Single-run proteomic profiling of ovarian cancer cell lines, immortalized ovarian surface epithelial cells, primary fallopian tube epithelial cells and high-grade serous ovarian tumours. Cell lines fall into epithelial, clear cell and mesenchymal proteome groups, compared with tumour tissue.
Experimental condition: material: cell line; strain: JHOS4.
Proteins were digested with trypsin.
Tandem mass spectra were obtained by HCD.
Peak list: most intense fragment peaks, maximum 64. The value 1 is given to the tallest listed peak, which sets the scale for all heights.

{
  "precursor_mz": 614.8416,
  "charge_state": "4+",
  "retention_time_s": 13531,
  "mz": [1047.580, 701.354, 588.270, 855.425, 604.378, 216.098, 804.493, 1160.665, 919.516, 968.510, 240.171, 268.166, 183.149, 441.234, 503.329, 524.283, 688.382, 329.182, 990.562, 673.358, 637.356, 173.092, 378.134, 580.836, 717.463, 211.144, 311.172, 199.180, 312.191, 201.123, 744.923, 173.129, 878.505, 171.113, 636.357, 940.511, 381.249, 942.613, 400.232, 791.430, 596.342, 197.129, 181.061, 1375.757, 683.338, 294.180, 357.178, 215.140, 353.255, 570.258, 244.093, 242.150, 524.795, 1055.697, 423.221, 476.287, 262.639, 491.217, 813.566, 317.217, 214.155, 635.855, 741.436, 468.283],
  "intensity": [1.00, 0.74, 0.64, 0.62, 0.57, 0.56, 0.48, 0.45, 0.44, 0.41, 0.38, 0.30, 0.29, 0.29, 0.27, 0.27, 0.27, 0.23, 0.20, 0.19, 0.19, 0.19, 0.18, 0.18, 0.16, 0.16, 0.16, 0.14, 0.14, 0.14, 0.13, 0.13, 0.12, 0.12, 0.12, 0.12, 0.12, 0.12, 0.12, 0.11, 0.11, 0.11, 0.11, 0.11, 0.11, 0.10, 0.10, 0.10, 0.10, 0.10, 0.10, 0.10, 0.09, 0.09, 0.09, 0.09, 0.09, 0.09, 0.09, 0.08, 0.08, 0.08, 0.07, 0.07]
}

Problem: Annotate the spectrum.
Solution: y4 at 503.329, y5 at 604.378, y6 at 717.463, y7 at 804.493, y8 at 919.516, y9 at 990.562, y10 at 1047.580, y11 at 1160.665, y11^2 at 580.836, y13 at 1375.757, y13^2 at 688.382, y14^2 at 744.923, y17^2 at 878.505, b2 at 211.144, b3 at 312.191, b4 at 441.234, b5 at 588.270, b6 at 701.354, b8 at 855.425, b9 at 968.510, y12-H2O^2 at 635.855, y12-NH3^2 at 636.357, b3-H2O at 294.180, b4-H2O at 423.221, b5-H2O at 570.258, b6-CH4SO at 637.356, b6-H2O at 683.338, b8-CH4SO at 791.430, a2 at 183.149, a6 at 673.358, a9 at 940.511, internal GI at 171.113, internal LS-CO at 173.129, internal IT-H2O at 197.129, internal LS at 201.123, internal QL-CO at 214.155, internal IT at 215.140, internal SQ at 216.098, internal QL at 242.150, internal GAD at 244.093, internal LPG at 268.166, internal LSQ-H2O at 311.172, internal LSQ at 329.182, internal LGAD at 357.178, internal TEM[Oxidation] at 378.134, internal LPGI at 381.249, internal PGILS at 468.283, internal ITEM[Oxidation] at 491.217, internal PGILSQ at 596.342

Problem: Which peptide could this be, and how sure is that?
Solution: PITEM[Oxidation]LPGILSQLGADSLTSLRK (confidence 0.99)